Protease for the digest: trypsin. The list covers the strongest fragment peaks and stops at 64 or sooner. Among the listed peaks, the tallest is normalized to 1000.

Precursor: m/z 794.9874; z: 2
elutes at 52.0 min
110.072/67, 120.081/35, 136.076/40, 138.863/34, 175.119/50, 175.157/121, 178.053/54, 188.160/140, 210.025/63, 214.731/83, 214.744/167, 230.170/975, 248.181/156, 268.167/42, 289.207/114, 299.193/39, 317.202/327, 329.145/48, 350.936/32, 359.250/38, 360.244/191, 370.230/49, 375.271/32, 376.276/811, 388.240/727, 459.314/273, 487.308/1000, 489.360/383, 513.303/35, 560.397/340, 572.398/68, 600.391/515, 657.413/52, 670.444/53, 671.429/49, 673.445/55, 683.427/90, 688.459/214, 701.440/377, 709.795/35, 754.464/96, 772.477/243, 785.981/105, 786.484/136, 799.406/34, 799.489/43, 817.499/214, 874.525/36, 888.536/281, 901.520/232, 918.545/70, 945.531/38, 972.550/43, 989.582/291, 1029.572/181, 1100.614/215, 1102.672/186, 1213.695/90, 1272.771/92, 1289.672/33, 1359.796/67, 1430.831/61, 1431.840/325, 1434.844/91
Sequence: [TMT6plex]-SAVLTAEQALK[TMT6plex], probability 99%
Mods: a TMT 6/10/11-plex tag on the N-terminus and a TMT 6/10/11-plex tag on K11; Formula: C65[13C]8H127N15[15N]2O21; Calculated monoisotopic mass: 1587.9602 Da; Explained intensity: 82%; Bonds covered: 10 of 10; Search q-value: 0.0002; Measured neutral mass: 1587.960 Da; Stretches of unproven order: none
Peak annotations: 230.170 cleaved tag; 289.207 a1; 317.202 b1; 329.145 internal AEQ; 359.250 y1-NH3; 360.244 a2; 370.230 b2-H2O; 376.276 y1; 388.240 b2; 459.314 a3; 487.308 b3; 489.360 y2; 560.397 y3; 572.398 a4; 600.391 b4; 670.444 y4-H2O; 671.429 y4-NH3; 673.445 a5; 683.427 b5-H2O; 688.459 y4; 701.440 b5; 754.464 b6-H2O; 772.477 b6; 785.981 parent-H2O++; 786.484 parent-H2O++ 13C; 799.489 y5-H2O; 817.499 y5; 888.536 y6; 901.520 b7; 972.550 y7-NH3; 989.582 y7; 1029.572 b8; 1100.614 b9; 1102.672 y8; 1213.695 b10; 1272.771 y10